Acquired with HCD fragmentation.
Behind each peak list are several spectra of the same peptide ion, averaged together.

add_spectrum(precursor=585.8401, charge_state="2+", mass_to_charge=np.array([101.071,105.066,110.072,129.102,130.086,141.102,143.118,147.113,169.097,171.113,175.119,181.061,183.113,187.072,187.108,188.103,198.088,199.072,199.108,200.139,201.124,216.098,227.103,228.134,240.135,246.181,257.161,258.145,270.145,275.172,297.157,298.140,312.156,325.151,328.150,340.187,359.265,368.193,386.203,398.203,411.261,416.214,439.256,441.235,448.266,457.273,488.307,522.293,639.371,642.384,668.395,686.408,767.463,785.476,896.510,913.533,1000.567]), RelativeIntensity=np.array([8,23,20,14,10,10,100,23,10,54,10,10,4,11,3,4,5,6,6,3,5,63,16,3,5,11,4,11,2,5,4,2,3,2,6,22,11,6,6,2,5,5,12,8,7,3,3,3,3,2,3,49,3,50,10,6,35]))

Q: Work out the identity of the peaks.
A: 143.12 [a(2)]; 216.10 [SQ internal]; 171.11 [b(2)]; 785.48 [y(7)]; 686.41 [y(6)]; 1000.57 [y(9)]; 147.11 [y(1)]; 340.19 [PEL internal]; 227.10 [PE internal]; 129.10 [y(1)-H2O]; 439.26 [PELV internal]; 359.27 [y(3)]; 246.18 [y(2)]; 258.15 [b(3)]; 130.09 [y(1)-NH3]; 896.51 [y(8)-NH3]; 169.10 [VS-H2O internal]; 441.24 [TPEL internal]; 101.07 [imm(Q)]; 448.27 [y(8)-H2O++]; 913.53 [y(8)]; 199.11 [TP internal]; 328.15 [TPE internal]; 368.19 [b(4)-H2O]; 386.20 [b(4)]; 201.12 [VT internal]; 240.14 [b(3)-H2O]; 416.21 [SQVT internal]; 198.09 [SQ-H2O internal]; 183.11 [VT-H2O internal]; 188.10 [SQ-CO internal]; 767.46 [y(7)-H2O]; 488.31 [y(4)]; 228.13 [QV internal]; 457.27 [y(8)++]; 668.40 [y(6)-H2O]; 200.14 [QV-CO internal]; 187.11 [VS internal]

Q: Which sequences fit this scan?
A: AVSQVTPELVK
Posterior probability: 0.99
Competing matches: none close

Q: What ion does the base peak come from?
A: The ion observed at m/z 143.118 is a(2). It represents the first 2 residues (AV), charge 1+, minus CO.

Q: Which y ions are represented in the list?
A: y1, y2, y3, y4, y6, y7, y8 and y9.

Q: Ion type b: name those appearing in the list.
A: b2, b3 and b4.

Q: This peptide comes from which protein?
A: Outer membrane protein Slp (slp, P37194), residues 178 to 188.